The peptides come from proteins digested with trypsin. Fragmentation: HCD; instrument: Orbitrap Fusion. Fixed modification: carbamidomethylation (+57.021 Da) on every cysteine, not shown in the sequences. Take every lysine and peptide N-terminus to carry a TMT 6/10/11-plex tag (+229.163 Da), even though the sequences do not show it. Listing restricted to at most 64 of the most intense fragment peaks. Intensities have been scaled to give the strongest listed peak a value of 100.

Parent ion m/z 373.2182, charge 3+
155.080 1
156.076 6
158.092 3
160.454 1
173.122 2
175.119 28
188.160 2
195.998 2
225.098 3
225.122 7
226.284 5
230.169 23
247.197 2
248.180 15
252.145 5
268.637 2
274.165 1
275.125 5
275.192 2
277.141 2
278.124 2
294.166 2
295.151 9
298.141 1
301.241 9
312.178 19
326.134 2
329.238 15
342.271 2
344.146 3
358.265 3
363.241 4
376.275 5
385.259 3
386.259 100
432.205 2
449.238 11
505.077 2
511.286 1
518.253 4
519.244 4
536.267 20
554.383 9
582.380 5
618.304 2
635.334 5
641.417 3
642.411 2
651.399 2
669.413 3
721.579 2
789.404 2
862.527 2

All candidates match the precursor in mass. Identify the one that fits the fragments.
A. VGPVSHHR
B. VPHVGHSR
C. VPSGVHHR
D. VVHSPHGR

VGPVSHHR, option A. The b and y ions that match come to 12 for A, 3 for B, 7 for C and 4 for D.

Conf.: firm, 99%
Fragment ions: 155.080 is GP internal, 158.092 is y1-NH3, 175.119 is y1, 225.098 is SH internal, 225.122 is y3++, 230.169 is whole tag, 268.637 is y4++, 275.125 is HH internal, 294.166 is y2-H2O, 295.151 is y2-NH3, 301.241 is a1, 312.178 is y2, 329.238 is b1, 358.265 is a2, 386.259 is b2, 432.205 is y3-NH3, 449.238 is y3, 518.253 is y4-H2O, 519.244 is y4-NH3, 536.267 is y4, 554.383 is a4, 582.380 is b4, 618.304 is y5-NH3, 635.334 is y5, 641.417 is a5, 651.399 is b5-H2O, 669.413 is b5, 789.404 is y7